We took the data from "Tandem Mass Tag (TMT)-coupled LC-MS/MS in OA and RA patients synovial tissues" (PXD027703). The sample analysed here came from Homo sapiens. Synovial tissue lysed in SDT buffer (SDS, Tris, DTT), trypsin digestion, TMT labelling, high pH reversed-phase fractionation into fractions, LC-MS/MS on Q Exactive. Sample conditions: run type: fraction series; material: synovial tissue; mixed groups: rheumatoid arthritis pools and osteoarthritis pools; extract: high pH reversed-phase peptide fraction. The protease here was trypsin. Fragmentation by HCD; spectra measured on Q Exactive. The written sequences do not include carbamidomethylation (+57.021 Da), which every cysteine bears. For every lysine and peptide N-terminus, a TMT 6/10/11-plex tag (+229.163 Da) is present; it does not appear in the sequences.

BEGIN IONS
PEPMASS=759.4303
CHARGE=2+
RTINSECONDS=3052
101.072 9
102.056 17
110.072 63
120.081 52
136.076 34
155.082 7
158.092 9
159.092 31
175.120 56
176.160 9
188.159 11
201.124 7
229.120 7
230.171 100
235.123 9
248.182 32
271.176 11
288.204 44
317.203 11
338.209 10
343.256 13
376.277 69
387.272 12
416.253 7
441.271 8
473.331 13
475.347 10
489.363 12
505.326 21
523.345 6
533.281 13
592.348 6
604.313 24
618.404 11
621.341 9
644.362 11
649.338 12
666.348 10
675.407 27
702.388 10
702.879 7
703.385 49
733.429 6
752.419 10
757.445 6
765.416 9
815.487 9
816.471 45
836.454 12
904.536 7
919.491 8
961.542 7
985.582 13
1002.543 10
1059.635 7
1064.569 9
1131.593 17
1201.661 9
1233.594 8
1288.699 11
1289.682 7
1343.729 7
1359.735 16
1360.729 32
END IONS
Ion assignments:
175.120 y_1 +R
288.204 y_2 +L
387.272 y_3 +V
702.388 y_5 +WE
815.487 y_6 +I
985.582 y_8 +AV
1201.661 y_10 +SE
317.203 b_1 +S
533.281 b_3 +SE
604.313 b_4 +A
703.385 b_5 +V
816.471 b_6 +I
1002.543 b_7 +W
1131.593 b_8 +E
1343.729 b_10 +VL
158.092 y_1-NH3
271.176 y_2-NH3
102.056 imm E
159.092 imm W
230.171 whole tag
Proposed sequence: SSEAVIWEVLR
P(correct): 99%
Modified residues: only the fixed ones; Chemical formula: C66[13C]4H113N16[15N]O20; Theoretical neutral mass: 1516.8452 Da; Order taken from the database: S2-E3